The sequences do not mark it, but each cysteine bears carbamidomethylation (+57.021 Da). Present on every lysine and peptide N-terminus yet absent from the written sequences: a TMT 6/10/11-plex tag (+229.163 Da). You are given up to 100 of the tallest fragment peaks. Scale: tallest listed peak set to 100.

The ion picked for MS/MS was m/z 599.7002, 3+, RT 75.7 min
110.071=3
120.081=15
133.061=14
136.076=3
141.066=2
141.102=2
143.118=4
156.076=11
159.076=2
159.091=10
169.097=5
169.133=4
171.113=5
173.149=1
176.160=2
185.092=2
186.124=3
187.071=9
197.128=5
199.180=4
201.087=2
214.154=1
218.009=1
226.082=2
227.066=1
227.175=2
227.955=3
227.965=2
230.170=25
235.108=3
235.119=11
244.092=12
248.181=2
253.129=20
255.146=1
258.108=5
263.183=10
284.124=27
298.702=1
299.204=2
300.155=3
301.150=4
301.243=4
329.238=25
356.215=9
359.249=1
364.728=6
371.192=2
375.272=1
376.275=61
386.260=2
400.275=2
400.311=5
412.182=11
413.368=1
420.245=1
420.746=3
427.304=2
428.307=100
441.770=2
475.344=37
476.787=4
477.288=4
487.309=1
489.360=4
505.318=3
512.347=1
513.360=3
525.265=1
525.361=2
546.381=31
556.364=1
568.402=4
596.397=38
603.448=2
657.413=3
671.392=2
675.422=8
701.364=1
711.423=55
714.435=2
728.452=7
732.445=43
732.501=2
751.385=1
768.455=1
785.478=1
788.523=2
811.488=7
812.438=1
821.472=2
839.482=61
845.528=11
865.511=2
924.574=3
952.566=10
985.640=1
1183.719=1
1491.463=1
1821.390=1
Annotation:
376.275: y1
475.344: y2
546.381: y3
675.422: y4
732.445: y5
845.528: y6
329.238: b1
428.307: b2
525.361: b3
596.397: b4
711.423: b5
839.482: b6
952.566: b7
359.249: y1-17
657.413: y4-18
714.435: y5-18
821.472: b6-18
301.243: a1
400.311: a2
568.402: a4
811.488: a6
924.574: a7
141.102: int(PA-28)
143.118: int(LG-28)
159.076: int(AD-28)
169.097: int(PA)
169.133: int(VP-28)
171.113: int(LG)
187.071: int(AD)
197.128: int(VP)
199.180: int(LL-28)
201.087: int(EA)
227.175: int(LL)
244.092: int(DQ)
258.108: int(GEA)
284.124: int(PAD)
300.155: int(LGE)
371.192: int(LGEA)
412.182: int(PADQ)
525.265: int(PADQL)
230.170: cleaved tag
Rank 1: VVPADQLLGEAVK (0.99)
Mods: only the fixed ones
Elemental formula: C76[13C]8H143N17[15N]2O23
Calculated mass: 1796.0813 Da
Precursor error: -1.4 ppm
Share of listed intensity explained: 75%
Bond coverage: 12 of 12
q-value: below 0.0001
Protein match: Probable enoyl-CoA hydratase, mitochondrial (Echs1, Q7JR58)

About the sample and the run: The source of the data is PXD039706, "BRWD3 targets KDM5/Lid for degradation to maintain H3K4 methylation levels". Sample species: Drosophila melanogaster. Recorded for this sample: material: embryos; time: 18-24 h after egg laying; extract: anti-HA immunoprecipitation; mixed conditions: BRWD3-HA IP and Oregon-R control IP, 3 replicates each. The peptides come from proteins digested with trypsin. Instrument: Orbitrap Fusion; fragmentation: HCD.